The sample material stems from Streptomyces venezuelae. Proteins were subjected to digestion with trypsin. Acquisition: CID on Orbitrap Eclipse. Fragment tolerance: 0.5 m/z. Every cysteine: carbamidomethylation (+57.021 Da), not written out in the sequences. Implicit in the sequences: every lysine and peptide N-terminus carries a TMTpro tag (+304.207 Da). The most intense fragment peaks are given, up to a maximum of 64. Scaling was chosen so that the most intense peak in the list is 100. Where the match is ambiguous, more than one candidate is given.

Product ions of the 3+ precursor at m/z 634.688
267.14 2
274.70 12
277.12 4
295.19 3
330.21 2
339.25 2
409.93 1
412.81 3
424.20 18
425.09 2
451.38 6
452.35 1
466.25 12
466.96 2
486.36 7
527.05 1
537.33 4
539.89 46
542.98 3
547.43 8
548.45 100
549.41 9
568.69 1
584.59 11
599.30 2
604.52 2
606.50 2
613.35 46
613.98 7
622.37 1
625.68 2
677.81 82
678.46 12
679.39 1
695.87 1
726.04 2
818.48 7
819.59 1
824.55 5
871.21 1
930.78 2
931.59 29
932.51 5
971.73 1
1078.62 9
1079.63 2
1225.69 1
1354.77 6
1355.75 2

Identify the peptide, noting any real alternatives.
SDDPVIFFEPK - 99%

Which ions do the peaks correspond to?
274.70 [y2++]; 412.81 [y4++]; 451.38 [y1+]; 452.35 [y1+ M+1]; 466.25 [b6++]; 486.36 [y5++]; 539.89 [b7++]; 542.98 [y6++]; 548.45 [y2+]; 549.41 [y2+ M+1]; 613.35 [b8++]; 622.37 [b3+]; 677.81 [b9++]; 818.48 [b5+]; 819.59 [b5+ M+1]; 824.55 [y4+]; 931.59 [b6+]; 932.51 [b6+ M+1]; 1078.62 [b7+]; 1079.63 [b7+ M+1]; 1225.69 [b8+]; 1354.77 [b9+]; 1355.75 [b9+ M+1]